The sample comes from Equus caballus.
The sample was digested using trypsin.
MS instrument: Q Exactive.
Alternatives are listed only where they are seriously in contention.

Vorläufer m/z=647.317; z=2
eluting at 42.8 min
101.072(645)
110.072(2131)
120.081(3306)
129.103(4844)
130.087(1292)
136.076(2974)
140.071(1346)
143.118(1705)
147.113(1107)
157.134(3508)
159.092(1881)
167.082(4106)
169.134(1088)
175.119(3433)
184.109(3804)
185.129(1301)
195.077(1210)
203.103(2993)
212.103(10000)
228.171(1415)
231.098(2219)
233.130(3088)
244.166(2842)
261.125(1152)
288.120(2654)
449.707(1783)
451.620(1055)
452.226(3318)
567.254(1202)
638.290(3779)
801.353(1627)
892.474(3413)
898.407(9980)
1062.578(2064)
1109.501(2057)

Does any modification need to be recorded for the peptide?
None to report.

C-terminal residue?
Arginine [R].

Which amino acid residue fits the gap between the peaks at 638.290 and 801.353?
The gap amounts to 163.063; the matching residue is tyrosine (Y) at residue mass 163.063.

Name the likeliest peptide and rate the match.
{"ALPNPYADYNR": "99%"}

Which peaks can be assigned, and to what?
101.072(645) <n/a>
110.072(2131) <n/a>
120.081(3306) <n/a>
129.103(4844) <n/a>
130.087(1292) <n/a>
136.076(2974) <imm(Y)>
140.071(1346) <n/a>
143.118(1705) <n/a>
147.113(1107) <n/a>
157.134(3508) <a2>
159.092(1881) <n/a>
167.082(4106) <n/a>
169.134(1088) <n/a>
175.119(3433) <y1>
184.109(3804) <n/a>
185.129(1301) <b2>
195.077(1210) <n/a>
203.103(2993) <n/a>
212.103(10000) <n/a>
228.171(1415) <n/a>
231.098(2219) <n/a>
233.130(3088) <n/a>
244.166(2842) <n/a>
261.125(1152) <n/a>
288.120(2654) <n/a>
449.707(1783) <y7²⁺>
451.620(1055) <n/a>
452.226(3318) <y3>
567.254(1202) <y4>
638.290(3779) <y5>
801.353(1627) <y6>
892.474(3413) <n/a>
898.407(9980) <y7>
1062.578(2064) <n/a>
1109.501(2057) <y9>

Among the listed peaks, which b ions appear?
b2.

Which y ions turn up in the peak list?
y1, y3, y4, y5, y6, y7 and y9.

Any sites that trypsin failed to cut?
None were missed.